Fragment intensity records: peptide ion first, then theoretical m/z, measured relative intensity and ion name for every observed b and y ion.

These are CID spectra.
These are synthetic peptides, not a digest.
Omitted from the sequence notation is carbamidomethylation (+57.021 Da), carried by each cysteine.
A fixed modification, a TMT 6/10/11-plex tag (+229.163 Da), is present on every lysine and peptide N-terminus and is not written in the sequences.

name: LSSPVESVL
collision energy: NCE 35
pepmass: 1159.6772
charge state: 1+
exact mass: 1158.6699
343.254 | 0.04 b1
430.286 | 0.12 b2
517.318 | 0.34 b3
614.371 | 0.02 b4
643.366 | 0.05 y6
713.440 | 0.34 b5
730.398 | 0.01 y7
842.482 | 0.94 b6
929.514 | 0.87 b7
1028.583 | 1.00 b8

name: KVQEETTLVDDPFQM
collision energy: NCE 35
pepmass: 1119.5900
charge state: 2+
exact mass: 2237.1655
522.238 | 0.09 y4
587.428 | 0.07 b1
637.265 | 0.11 y5
686.497 | 0.03 b2
694.414 | 0.15 b8^2
743.948 | 0.12 b9^2
752.292 | 0.02 y6
801.461 | 0.18 b10^2
814.555 | 0.03 b3
851.360 | 0.05 y7
858.975 | 1.00 b11^2
907.501 | 0.06 b12^2
943.598 | 0.05 b4
964.444 | 0.03 y8
981.035 | 0.12 b13^2
1045.065 | 0.19 b14^2
1065.492 | 0.02 y9
1072.640 | 0.07 b5
1173.688 | 0.05 b6
1274.736 | 0.07 b7
1387.820 | 0.15 b8
1486.888 | 0.20 b9
1601.915 | 0.12 b10
1716.942 | 0.23 b11

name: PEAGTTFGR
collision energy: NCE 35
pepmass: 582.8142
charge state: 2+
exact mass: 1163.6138
175.119 | 0.10 y1
232.140 | 0.03 y2
319.666 | 0.01 y6^2
327.223 | 0.02 b1
379.209 | 0.09 y3
419.706 | 0.02 y8^2
456.266 | 0.84 b2
480.257 | 0.09 y4
527.303 | 0.30 b3
584.324 | 0.02 b4
638.326 | 0.30 y6
685.372 | 0.26 b5
709.363 | 1.00 y7
786.419 | 0.52 b6
838.405 | 0.15 y8
933.488 | 0.26 b7
990.509 | 0.55 b8

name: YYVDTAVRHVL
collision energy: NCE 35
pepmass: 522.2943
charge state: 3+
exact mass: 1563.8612
231.170 | 0.03 y2
312.203 | 0.02 y5^2
347.722 | 0.02 y6^2
368.229 | 0.01 y3
393.234 | 0.01 b1
398.245 | 0.34 y7^2
455.759 | 0.06 y8^2
556.297 | 0.07 b2
599.327 | 0.10 b8^2
623.399 | 0.12 y5
655.365 | 0.06 b3
667.856 | 1.00 b9^2
694.436 | 0.07 y6
717.391 | 0.17 b10^2
770.392 | 0.25 b4
795.484 | 0.02 y7
871.440 | 0.02 b5
910.510 | 0.02 y8
942.477 | 0.02 b6

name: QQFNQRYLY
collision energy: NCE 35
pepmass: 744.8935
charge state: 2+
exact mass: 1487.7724
295.165 | 0.05 y2
358.229 | 0.26 b1
458.229 | 0.06 y3
486.287 | 0.32 b2
502.253 | 0.10 y7^2
516.283 | 0.93 b6^2
566.283 | 0.01 y8^2
597.815 | 0.63 b7^2
614.330 | 0.08 y4
633.356 | 0.26 b3
654.357 | 1.00 b8^2
747.399 | 0.07 b4
856.431 | 0.14 y6
875.457 | 0.20 b5
1003.500 | 0.22 y7
1031.558 | 0.02 b6
1131.558 | 0.35 y8
1194.622 | 0.02 b7